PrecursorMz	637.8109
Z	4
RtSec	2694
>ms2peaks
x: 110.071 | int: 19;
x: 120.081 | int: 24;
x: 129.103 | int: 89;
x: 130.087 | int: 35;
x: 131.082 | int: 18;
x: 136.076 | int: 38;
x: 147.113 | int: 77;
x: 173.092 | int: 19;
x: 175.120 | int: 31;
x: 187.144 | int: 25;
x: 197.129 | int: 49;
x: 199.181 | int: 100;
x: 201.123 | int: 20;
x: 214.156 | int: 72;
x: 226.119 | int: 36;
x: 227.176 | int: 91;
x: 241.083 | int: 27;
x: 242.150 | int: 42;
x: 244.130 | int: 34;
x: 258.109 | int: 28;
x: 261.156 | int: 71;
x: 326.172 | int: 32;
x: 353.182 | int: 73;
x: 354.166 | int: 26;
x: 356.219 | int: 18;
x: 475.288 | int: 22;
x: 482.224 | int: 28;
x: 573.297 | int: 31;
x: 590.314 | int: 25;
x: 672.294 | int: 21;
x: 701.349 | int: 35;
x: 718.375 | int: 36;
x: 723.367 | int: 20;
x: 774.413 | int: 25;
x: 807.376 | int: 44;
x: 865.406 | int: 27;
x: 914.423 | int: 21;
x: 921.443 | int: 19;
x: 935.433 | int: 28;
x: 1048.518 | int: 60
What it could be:
1) QLQELEDKQNADISAM[Oxidation]QDTINK | high
Modified residues: oxidation on M16; Elemental formula: C104H174N30O42S; Calculated mass: 2547.2123 Da; Precursor error: +0.9 ppm; Share of listed intensity explained: 49%; Bond coverage: 7 of 21; From protein: Neurofilament light polypeptide (NEFL, P07196); Protein positions: 332-353; Stretches of unproven order: Q1-L2, Q3-A15, T19-I20
Peak labels: 129.10 = y1-H2O, 147.11 = y1, 353.18 = b3-NH3, 214.16 = a2, 261.16 = y2, 242.15 = b2, 718.38 = y6, 701.35 = y6-NH3, 130.09 = y1-NH3, 244.13 = y2-NH3, 258.11 = QE internal, 482.22 = b4-NH3, 865.41 = y7, 590.31 = y5, 475.29 = y4, 723.37 = b6-H2O, 201.12 = IS internal, 131.08 = y2++

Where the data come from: Organism(s): Homo sapiens. Experimental condition: clinical group: histologically normal; time: adult; material: frontal cortex; extract: SDS-PAGE gel protein fractionation; method: gel fractionation, LTQ Orbitrap Elite; fraction: 12. Digested with trypsin. Fragmentation type: HCD.